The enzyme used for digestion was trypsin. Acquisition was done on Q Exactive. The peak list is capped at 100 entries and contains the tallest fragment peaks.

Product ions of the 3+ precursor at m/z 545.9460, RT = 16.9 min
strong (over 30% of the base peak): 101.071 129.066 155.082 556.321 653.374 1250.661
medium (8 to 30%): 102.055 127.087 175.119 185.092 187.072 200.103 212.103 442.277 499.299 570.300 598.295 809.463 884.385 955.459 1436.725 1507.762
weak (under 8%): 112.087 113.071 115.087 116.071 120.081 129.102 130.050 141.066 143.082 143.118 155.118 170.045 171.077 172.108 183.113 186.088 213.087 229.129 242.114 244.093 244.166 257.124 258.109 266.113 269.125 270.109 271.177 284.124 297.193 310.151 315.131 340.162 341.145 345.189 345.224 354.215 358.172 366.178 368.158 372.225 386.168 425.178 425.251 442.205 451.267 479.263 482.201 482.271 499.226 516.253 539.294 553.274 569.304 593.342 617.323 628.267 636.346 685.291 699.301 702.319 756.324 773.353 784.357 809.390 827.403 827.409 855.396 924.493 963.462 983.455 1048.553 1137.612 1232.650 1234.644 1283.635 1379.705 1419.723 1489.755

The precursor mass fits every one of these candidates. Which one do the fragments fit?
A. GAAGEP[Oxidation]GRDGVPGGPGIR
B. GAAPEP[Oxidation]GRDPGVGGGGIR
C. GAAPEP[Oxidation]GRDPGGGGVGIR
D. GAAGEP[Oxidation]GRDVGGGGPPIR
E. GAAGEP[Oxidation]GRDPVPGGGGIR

Candidate A, GAAGEP[Oxidation]GRDGVPGGPGIR. A count of matched b and y ions gives 19 for A, 6 for B, 6 for C, 15 for D and 14 for E.

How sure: strong, 90%
Identified fragments:
m/z 101.07: a2
m/z 102.06: immonium E
m/z 112.09: immonium R-NH3
m/z 115.09: int. AA-CO
m/z 127.09: int. PG-CO
m/z 129.07: b2
m/z 143.08: int. AA
m/z 155.08: int. PG
m/z 171.08: int. P[Oxidation]G
m/z 172.11: a3
m/z 175.12: y1
m/z 187.07: int. GE
m/z 200.10: b3
m/z 212.10: int. PGG
m/z 229.13: a4
m/z 257.12: b4
m/z 258.11: int. AGE
m/z 269.13: int. GGPG
m/z 271.18: y2-NH3
m/z 345.22: y3
m/z 358.17: a5
m/z 366.18: int. PGGPG
m/z 368.16: b5-H2O
m/z 386.17: b5
m/z 425.25: y4-NH3
m/z 442.21: int. P[Oxidation]GRD
m/z 442.28: y4
m/z 479.26: int. PGGPGI
m/z 482.27: y5-NH3
m/z 499.23: int. P[Oxidation]GRDG
m/z 499.30: y5
m/z 539.29: y6-NH3
m/z 556.32: y6
m/z 598.30: int. P[Oxidation]GRDGV
m/z 617.32: y13-NH3²⁺
m/z 636.35: y7-NH3
m/z 653.37: y7
m/z 809.46: y9
m/z 884.39: b10
m/z 924.49: y10
m/z 955.46: a11
m/z 983.46: b11
m/z 1137.61: y12
m/z 1232.65: y13-H2O
m/z 1250.66: y13
m/z 1379.71: y14
m/z 1436.73: y15
m/z 1489.76: y16-H2O
m/z 1507.76: y16